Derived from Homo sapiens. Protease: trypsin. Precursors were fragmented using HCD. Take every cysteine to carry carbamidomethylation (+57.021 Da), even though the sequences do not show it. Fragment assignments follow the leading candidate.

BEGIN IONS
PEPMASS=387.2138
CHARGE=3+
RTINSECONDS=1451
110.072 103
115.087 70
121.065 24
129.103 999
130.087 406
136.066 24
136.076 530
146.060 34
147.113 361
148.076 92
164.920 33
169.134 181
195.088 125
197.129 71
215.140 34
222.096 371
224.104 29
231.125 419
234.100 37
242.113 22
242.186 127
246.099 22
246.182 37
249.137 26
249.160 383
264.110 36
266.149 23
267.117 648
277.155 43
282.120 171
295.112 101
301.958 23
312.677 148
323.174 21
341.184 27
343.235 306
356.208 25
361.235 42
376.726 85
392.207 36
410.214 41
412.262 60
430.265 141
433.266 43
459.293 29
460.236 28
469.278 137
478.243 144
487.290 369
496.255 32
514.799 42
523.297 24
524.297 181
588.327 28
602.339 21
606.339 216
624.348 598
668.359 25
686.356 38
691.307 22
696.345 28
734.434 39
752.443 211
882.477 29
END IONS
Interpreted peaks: imm. H 110.07, y(1)-H2O 129.10, y(1)-NH3 130.09, imm. Y 136.08, y(1) 147.11, internal PV-CO 169.13, internal HG 195.09, internal PV 197.13, internal GSP-H2O 224.10, internal GSP 242.11, internal LK 242.19, y(2) 246.18, internal YL-CO 249.16, internal HGS-H2O 264.11, a(2) 267.12, internal YL 277.16, internal HGS 282.12, b(2) 295.11, y(6)++ 312.68, internal GSPV 341.18, y(3) 343.24, y(7)++ 376.73, internal KHGS 410.21, y(4) 430.27, y(8)++ 433.27, y(5)-H2O 469.28, y(5) 487.29, y(9)++ 514.80, y(6)-H2O 606.34, y(6) 624.35, y(7)-H2O 734.43, y(7) 752.44
Rank 1: MYLKHGSPVK, high, 99%
Modifications: none
Chemical formula: C53H86N14O13S
Calculated mass: 1158.6219 Da
Error: -2.0 ppm
Backbone bonds with an ion: 9 of 9
Order taken from the database: none